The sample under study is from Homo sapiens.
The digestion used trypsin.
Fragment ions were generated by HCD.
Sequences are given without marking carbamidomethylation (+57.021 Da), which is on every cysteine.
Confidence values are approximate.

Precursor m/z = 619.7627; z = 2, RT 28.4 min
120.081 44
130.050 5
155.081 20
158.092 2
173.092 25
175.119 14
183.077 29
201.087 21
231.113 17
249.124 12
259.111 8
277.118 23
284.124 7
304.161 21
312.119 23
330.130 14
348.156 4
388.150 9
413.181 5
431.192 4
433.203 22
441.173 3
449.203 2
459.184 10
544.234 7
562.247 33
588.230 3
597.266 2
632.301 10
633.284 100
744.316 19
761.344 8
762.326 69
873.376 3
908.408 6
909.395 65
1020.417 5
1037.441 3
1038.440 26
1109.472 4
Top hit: EAEFEAEQ(+0.98)ER [0.99]
Mods: deamidation on Q8; Chemical formula: C51H75N13O23; Share of listed intensity explained: 83%; Source protein: Cilia- and flagella-associated protein 45 (CFAP45, Q9UL16); Location: 351-360; Precursor neutral mass: 1237.511 Da; Order taken from the database: none
Peak annotations:
175.119	y1
304.161	y2
433.203	y3
562.247	y4
633.284	y5
762.326	y6
909.395	y7
1038.440	y8
1109.472	y9
201.087	b2
330.130	b3
158.092	y1-NH3
544.234	y4-H2O
744.316	y6-H2O
183.077	b2-H2O
312.119	b3-H2O
459.184	b4-H2O
588.230	b5-H2O
173.092	a2
249.124	int. EF-CO
277.118	int. EF
348.156	int. AEF
120.081	imm F